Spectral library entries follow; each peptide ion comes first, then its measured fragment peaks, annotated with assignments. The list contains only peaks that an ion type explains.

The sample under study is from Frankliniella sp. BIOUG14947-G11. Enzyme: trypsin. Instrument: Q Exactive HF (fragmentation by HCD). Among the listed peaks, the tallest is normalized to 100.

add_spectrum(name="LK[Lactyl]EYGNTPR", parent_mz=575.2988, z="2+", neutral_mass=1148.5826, m_z=[136.076,175.118,272.172,297.179,302.170,314.207,330.165,373.219,415.254,443.248,518.757,544.284,707.346,818.377,836.388,1036.500], i=[5,6,6,8,4,33,6,5,3,11,6,16,46,7,100,11], annotation=["Y immonium","y1","y2","b2-17","int. K[Lactyl]E-28","b2","int. K[Lactyl]E","y3","a3","b3","y8^2","y5","y6","y7-18","y7","y8"])
Est. probability: 90%